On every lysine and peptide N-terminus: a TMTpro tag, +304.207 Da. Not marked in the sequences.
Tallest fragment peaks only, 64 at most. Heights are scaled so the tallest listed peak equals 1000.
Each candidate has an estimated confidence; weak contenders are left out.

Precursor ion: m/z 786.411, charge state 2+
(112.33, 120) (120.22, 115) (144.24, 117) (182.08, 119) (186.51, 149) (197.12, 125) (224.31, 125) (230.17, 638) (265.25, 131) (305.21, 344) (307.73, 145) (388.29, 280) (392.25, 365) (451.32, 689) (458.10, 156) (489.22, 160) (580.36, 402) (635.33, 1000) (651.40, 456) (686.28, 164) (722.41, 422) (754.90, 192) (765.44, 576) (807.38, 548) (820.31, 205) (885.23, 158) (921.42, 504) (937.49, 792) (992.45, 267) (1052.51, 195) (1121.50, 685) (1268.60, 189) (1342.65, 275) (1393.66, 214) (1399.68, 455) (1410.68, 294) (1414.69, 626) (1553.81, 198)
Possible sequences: {"SQDGN[+0.9840]NAEK": "99%"}
Elemental formula: C52[13C]14H108N14[15N]4O25 | Monoisotopic mass: 1570.8084 Da | Share of listed intensity explained: 54% | Protein: SH3 and cysteine-rich domain-containing protein 3 (Stac3, Q8BZ71) | Residues: 216-224 | Species: Mus musculus | Neutral mass: 1570.807 Da | Residues the ladder does not order: G4-N5
Peak labels: 451.32: y1 | 580.36: y2 | 651.40: y3 | 765.44: y4 | 937.49: y6 | 1052.51: y7 | 392.25: b1 | 635.33: b3 | 807.38: b5 | 921.42: b6 | 992.45: b7 | 1121.50: b8 | 305.21: cleaved tag

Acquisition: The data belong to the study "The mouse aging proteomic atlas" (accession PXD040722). Organism of origin: Mus musculus. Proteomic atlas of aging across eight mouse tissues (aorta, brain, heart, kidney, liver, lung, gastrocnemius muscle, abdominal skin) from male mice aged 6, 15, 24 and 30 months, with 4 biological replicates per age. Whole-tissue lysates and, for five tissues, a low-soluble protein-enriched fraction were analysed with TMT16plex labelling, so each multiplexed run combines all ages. The sample: strain: C57BL/6J; genotype: wild type; mixed in run: ages 6, 15, 24 and 30 months. Protein digestion was performed with trypsin. Note that the instrument was Orbitrap Fusion Lumos.